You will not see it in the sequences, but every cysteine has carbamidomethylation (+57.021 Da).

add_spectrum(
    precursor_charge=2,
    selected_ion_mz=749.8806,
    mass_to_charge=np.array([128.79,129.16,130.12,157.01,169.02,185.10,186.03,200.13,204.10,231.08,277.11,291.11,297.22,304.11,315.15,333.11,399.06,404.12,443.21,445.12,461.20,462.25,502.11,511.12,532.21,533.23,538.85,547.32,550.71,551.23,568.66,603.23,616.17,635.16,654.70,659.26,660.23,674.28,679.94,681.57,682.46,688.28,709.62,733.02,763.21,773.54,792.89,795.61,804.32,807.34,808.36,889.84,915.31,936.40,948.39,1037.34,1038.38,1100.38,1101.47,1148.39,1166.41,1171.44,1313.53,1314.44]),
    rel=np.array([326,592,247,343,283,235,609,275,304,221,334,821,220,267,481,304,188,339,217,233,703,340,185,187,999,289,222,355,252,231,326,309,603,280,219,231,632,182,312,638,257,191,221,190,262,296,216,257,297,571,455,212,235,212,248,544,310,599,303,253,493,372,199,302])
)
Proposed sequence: GKFETEFGAAGLSGK
Probability correct: 0.99
Molecular formula: C67H103N17O22
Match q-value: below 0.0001
Measured neutral mass: 1497.747 Da
Fragment assignments: y6 (532.21); y3 (291.11); y5 (461.20); y8 (660.23); b2 (186.03); y9 (807.34); y11 (1037.34); y12 (1166.41); b3-H2O (315.15); y4 (404.12); y7 (603.23); y2 (204.10); b3 (333.11); y6 iso1 (533.23); b2-NH3 (169.02); y12-H2O (1148.39); b4-NH3 (445.12); y5-H2O (443.21); y10 (936.40); y13 (1313.53); b6-H2O (674.28)

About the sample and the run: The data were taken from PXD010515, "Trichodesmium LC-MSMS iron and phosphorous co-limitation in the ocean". Material from Trichodesmium erythraeum IMS101 was analysed. The sample: strain: IMS101. Digested with trypsin. Data were collected on Orbitrap Fusion. Expect fragment mass errors of up to 0.5 m/z.